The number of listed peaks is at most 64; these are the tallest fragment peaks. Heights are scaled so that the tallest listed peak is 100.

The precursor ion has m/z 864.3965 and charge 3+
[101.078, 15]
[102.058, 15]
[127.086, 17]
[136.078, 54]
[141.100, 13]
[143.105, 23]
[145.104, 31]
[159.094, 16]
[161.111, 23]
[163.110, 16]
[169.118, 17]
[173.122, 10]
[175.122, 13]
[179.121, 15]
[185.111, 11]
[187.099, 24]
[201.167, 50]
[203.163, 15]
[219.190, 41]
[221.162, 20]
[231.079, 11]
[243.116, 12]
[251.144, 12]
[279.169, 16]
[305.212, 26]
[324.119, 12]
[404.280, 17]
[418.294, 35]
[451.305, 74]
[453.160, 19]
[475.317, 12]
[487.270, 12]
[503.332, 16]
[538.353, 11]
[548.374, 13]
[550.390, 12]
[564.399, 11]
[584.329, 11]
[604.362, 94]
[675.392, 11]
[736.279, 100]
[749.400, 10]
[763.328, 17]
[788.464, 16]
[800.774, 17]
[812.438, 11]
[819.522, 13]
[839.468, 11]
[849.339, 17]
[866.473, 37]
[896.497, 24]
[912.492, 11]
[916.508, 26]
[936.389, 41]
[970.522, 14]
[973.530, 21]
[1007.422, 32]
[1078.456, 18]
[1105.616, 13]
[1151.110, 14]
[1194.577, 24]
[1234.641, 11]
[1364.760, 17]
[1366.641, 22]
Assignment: [iTRAQ8plex]-LGEPSQGYDDFAASLPADEC[Methylthio]R
How sure: confident, 99%
Modifications: an iTRAQ 8-plex tag on the N-terminus and methylthio (MMTS) blocking on C20
Elemental formula: C103[13C]7H167N28[15N]O39S2
Matched intensity: 37%
Backbone bonds with an ion: 13 of 20
Measured neutral mass: 2590.168 Da
Peak assignments:
ion	m/z
imm. Y	136.08
y1	175.12
intact tag	305.21
y2	324.12
b1	418.29
y3	453.16
b2	475.32
b3	604.36
y6	736.28
b6	916.51
y8	936.39
b7	973.53
y9	1007.42
y10	1078.46
b10	1366.64

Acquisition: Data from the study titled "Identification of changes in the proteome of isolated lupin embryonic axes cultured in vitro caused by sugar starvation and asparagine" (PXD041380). The study's record names Lupinus albus and Lupinus mutabilis. Conditions of this sample: material: embryonic axes; time: 96 h in vitro culture; medium: Heller medium. enzyme=trypsin. Run on Q Exactive.